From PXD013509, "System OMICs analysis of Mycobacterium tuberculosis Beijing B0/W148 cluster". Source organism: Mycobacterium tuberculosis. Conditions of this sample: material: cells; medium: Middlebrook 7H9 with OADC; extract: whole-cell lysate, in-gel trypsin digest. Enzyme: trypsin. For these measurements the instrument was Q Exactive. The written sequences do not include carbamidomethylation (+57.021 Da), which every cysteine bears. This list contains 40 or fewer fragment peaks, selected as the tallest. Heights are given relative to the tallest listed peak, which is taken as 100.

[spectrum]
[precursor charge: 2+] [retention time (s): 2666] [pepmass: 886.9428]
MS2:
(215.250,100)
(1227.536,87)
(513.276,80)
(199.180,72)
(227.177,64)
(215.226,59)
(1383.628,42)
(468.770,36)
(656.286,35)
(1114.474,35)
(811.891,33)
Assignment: LLYGVIDDENQPPGSR, 90%
Elemental formula: C77H121N21O27
Error: -1.7 ppm
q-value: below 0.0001
Protein match: ESX-5 secretion-associated protein EspG5 (espG5, O53943)
Residues: 94-109
Species: Mycobacterium tuberculosis
Measured neutral mass: 1771.871 Da
Interpreted peaks:
- 1227.536: y11
- 513.276: y5
- 199.180: a2
- 227.177: b2
- 1383.628: y13
- 1114.474: y10